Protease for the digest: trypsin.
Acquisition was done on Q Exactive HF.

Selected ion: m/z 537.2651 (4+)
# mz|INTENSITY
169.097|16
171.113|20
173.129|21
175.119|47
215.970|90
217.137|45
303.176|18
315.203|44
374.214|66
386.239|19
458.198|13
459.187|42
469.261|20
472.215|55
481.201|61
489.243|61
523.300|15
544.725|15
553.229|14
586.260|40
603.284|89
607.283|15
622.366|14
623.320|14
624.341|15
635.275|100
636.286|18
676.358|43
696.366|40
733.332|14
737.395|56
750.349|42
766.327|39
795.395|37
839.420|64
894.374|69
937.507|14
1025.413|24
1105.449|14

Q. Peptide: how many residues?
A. 19 residues long.

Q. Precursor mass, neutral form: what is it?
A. 2145.031 Da, found by subtracting 1.00728 from the m/z and multiplying the difference by 4.

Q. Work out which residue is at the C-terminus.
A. K = lysine.

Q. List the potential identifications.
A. ARDEYMQMLASIDVHAPAK
ID confidence: 99%

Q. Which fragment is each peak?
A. 315.203 y3; 386.239 y4; 523.300 y5; 622.366 y6; 737.395 y7; 937.507 y9; 469.261 y9^2+; 472.215 b4; 635.275 b5; 766.327 b6; 894.374 b7; 1025.413 b8; 303.176 y6-17^2+; 607.283 a5

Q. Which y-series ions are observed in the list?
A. y3, y4, y5, y6, y7 and y9.

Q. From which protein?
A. Endopeptidase (IGS65_006990, A0AAX1K123), residues 577 to 595; number of other genes with the same peptide: 1.

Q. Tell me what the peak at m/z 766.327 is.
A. Identity of m/z 766.327: b6 - the first 6 residues (ARDEYM), charge 1+.